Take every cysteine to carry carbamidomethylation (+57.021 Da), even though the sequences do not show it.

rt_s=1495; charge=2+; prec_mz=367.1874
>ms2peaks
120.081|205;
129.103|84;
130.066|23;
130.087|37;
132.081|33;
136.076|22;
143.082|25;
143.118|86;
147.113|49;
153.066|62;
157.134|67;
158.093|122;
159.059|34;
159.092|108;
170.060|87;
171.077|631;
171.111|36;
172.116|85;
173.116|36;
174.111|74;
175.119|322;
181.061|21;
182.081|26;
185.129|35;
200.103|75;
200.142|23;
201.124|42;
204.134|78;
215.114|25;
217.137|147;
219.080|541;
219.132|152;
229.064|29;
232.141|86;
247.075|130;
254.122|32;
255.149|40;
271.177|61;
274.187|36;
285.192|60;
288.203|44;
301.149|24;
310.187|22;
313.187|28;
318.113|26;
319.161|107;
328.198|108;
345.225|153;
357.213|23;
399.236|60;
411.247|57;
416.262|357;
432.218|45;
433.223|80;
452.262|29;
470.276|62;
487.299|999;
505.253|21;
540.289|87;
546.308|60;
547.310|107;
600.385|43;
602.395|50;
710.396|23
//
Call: DMAAGLR (99%)
Mods: none | Theoretical neutral mass: 732.3589 Da | Precursor mass error: +1.9 ppm | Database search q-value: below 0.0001 | Observed mass: 732.360 Da | Stretches of unproven order: D1-M2
Peak identities: {"175.119": "y1", "288.203": "y2", "345.225": "y3", "416.262": "y4", "487.299": "y5", "247.075": "b2", "318.113": "b3", "158.093": "y1-NH3", "271.177": "y2-NH3", "328.198": "y3-NH3", "399.236": "y4-NH3", "470.276": "y5-NH3", "229.064": "b2-H2O", "219.080": "a2", "143.082": "internal AA", "143.118": "internal GL-CO", "171.111": "internal GL", "200.103": "internal AAG", "313.187": "internal AAGL"}

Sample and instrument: The sample analysed here came from Moorella thermoacetica ATCC 39073. The sample: strain: ATCC 39073. The digesting enzyme was trypsin. Spectra were recorded on Orbitrap Fusion Lumos using HCD fragmentation.